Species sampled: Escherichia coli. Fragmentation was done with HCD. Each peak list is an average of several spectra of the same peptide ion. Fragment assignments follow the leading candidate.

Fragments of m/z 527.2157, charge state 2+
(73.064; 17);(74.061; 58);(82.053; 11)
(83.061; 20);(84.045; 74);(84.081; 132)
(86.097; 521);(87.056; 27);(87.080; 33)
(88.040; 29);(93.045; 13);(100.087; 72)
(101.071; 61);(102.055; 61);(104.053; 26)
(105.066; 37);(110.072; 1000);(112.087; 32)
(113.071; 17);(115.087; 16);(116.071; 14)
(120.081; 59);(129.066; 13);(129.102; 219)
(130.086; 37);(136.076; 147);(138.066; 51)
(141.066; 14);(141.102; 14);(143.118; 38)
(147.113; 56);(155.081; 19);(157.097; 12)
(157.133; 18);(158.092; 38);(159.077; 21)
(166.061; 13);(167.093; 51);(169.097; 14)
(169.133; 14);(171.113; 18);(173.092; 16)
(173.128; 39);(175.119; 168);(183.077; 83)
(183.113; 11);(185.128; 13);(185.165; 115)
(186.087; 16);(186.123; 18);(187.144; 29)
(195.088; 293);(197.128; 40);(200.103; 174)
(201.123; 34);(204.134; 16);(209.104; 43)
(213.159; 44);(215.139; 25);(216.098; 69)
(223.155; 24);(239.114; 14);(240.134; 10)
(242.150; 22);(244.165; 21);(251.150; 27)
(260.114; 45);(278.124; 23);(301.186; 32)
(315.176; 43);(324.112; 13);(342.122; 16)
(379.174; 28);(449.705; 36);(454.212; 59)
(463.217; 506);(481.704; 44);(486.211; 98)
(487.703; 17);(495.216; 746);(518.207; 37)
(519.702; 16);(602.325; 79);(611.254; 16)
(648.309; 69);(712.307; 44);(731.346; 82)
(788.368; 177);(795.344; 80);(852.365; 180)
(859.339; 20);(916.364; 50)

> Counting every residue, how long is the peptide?
The peptide is 9 residues long.

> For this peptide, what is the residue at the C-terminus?
Residue: arginine (R).

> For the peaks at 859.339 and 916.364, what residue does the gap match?
The two peaks differ by 57.025; this matches glycine (G), residue mass 57.021.

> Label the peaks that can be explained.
{"y1+ +R": 175.119, "y3+ +GM(ox)": 379.174, "y6+ +GFE": 712.307, "y7+ +M(ox)": 859.339, "y8+ +G": 916.364, "b2+ +HG": 195.088, "b3+ +M(ox)": 342.122, "y1-NH3+": 158.092, "y3-CH4SO+": 315.176, "y6-CH4SO+": 648.309, "y7-CH4SO+": 795.344, "y8-CH4SO+": 852.365, "b3-CH4SO+": 278.124, "b3-H2O+": 324.112, "b6-CH4SO+": 611.254, "a2+": 167.093, "parent-CH4SO++": 495.216, "parent-H2O++": 518.207, "imm(E-H2O)": 84.045, "imm(E)": 102.055, "imm(M)": 104.053, "imm(H)": 110.072, "imm(R-NH3)": 112.087, "imm(F)": 120.081}

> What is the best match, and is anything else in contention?
HGM(ox)GFEGM(ox)R
P(correct): 99%